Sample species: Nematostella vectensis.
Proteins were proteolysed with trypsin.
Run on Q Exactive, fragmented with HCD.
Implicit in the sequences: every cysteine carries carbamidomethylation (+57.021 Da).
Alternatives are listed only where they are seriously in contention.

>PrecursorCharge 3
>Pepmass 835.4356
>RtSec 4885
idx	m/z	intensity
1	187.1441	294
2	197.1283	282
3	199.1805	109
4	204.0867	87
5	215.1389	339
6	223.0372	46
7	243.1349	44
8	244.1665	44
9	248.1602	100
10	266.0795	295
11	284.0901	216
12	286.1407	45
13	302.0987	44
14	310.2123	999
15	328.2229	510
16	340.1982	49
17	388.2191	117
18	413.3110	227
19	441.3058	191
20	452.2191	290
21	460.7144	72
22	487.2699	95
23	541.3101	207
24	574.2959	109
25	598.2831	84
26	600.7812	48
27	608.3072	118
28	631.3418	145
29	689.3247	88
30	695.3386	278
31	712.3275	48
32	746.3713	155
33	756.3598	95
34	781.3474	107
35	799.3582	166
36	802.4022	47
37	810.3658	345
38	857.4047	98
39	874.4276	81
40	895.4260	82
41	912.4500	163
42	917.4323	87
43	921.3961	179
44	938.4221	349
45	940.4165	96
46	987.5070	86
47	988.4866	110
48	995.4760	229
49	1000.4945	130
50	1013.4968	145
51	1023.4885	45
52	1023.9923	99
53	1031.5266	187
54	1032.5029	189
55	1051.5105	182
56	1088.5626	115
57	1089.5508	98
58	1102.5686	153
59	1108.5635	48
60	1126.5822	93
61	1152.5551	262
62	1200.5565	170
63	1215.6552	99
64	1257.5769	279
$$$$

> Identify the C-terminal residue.
K = lysine.

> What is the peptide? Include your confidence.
{"ITLIPNKEENSLTIQDSGVGM(ox)TK": 0.99}

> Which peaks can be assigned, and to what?
y2 (248.1602), y4 (452.2191), y6 (608.3072), y7 (695.3386), y8 (810.3658), y9 (938.4221), y10 (1051.5105), y11 (1152.5551), y19(2+) (1032.5029), b2 (215.1389), b3 (328.2229), b4 (441.3058), y4-CH4SO (388.2191), y7-CH4SO (631.3418), y8-CH4SO (746.3713), y9-CH4SO (874.4276), y9-NH3 (921.3961), y9-H2O(2+) (460.7144), y10-CH4SO (987.5070), y11-CH4SO (1088.5626), y19-CH4SO(2+) (1000.4945), y19-H2O(2+) (1023.4885), y19-NH3(2+) (1023.9923), b2-H2O (197.1283), b3-H2O (310.2123), a2 (187.1441), a4 (413.3110), internal-PNK (340.1982), internal-PNKEE (598.2831), internal-PNKEEN (712.3275)

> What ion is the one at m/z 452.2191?
Assignment for m/z 452.2191: y4, i.e. the last 4 residues (GMTK), charge 1+.

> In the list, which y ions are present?
y2, y4, y6, y7, y8, y9, y10, y11 and y19.

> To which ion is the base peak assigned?
The peak at m/z 310.2123 is assigned to b3-H2O, which represents the first 3 residues (ITL), charge 1+ after loss of water.

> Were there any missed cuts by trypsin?
n = 1; after K7.